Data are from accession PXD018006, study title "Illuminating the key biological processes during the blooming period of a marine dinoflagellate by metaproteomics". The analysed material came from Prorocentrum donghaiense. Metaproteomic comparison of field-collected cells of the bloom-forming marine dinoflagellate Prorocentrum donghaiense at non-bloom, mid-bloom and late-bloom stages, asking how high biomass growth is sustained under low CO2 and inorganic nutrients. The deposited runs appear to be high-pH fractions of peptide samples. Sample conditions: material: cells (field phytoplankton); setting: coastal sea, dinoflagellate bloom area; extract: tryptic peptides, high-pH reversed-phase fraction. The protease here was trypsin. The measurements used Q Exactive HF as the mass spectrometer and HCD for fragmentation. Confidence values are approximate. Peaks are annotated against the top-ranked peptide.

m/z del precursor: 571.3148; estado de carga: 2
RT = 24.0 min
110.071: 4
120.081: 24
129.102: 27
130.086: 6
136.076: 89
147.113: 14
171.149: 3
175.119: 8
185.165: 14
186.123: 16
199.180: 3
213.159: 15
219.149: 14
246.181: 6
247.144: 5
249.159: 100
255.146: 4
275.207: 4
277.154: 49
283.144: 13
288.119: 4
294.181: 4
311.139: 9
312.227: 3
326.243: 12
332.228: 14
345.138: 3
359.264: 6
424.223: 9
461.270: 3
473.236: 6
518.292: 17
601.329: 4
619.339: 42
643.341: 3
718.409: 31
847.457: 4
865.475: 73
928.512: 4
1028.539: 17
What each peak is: [(120.081, "imm. F"), (129.102, "y1-H2O"), (130.086, "y1-NH3"), (136.076, "imm. Y"), (147.113, "y1"), (186.123, "internal GK"), (219.149, "internal FV-CO"), (247.144, "internal FV"), (249.159, "a2"), (275.207, "y2"), (277.154, "b2"), (283.144, "internal YF-CO"), (288.119, "internal TGE"), (311.139, "internal YF"), (332.228, "y3"), (345.138, "internal TGEG"), (424.223, "b3"), (461.270, "y4"), (518.292, "y5"), (601.329, "y6-H2O"), (619.339, "y6"), (718.409, "y7"), (865.475, "y8"), (1028.539, "y9")]
Potential peptides: {"IYFVTGEGKK": "firm, 99%"}
Mods: none
Formula: C54H84N12O15
Mass error: -2.5 ppm
Bonds covered: 9 of 9
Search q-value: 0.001
Measured neutral mass: 1140.615 Da
Stretches of unproven order: none